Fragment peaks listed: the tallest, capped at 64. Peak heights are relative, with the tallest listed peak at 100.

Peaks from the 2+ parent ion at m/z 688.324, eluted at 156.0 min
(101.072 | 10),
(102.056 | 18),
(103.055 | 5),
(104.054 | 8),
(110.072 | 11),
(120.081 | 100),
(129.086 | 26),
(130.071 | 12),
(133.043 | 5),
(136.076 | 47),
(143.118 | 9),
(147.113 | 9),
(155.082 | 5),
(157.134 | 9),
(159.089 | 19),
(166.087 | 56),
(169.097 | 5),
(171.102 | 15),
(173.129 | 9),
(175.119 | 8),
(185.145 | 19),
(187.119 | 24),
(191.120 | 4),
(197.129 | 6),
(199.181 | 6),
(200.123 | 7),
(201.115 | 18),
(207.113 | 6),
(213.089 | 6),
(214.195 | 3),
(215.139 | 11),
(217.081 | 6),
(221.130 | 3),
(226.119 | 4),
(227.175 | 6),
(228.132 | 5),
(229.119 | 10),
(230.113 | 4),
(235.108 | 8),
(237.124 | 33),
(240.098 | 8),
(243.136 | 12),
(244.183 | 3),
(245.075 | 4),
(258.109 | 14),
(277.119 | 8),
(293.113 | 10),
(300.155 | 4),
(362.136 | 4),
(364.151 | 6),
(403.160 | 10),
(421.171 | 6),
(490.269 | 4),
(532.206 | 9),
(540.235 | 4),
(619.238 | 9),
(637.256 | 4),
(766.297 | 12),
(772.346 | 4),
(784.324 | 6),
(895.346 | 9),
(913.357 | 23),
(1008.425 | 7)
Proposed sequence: EQYESFEIIAF (confidence 0.99)
Intensity explained: 61%
Backbone bonds with an ion: 7 of 10
Organism: Homo sapiens
What each peak is:
| m/z | ion |
|---|---|
| 101.072 | immonium Q |
| 102.056 | a1 |
| 120.081 | immonium F |
| 136.076 | immonium Y |
| 166.087 | y1 |
| 199.181 | internal II-CO |
| 207.113 | internal SF-CO |
| 215.139 | internal EI-CO |
| 217.081 | internal ES |
| 227.175 | internal II |
| 230.113 | a2 |
| 235.108 | internal SF |
| 237.124 | y2 |
| 240.098 | b2-H2O |
| 243.136 | internal EI |
| 258.109 | b2 |
| 277.119 | internal FE |
| 293.113 | internal YE |
| 364.151 | internal ESF |
| 403.160 | b3-H2O |
| 421.171 | b3 |
| 532.206 | b4-H2O |
| 619.238 | b5-H2O |
| 637.256 | b5 |
| 766.297 | b6-H2O |
| 784.324 | b6 |
| 895.346 | b7-H2O |
| 913.357 | b7 |
| 1008.425 | b8-H2O |

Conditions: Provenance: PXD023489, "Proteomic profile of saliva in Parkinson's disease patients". The analysed material came from Homo sapiens. The sample: material: saliva. For digestion, trypsin was used. Instrument of acquisition: Q Exactive.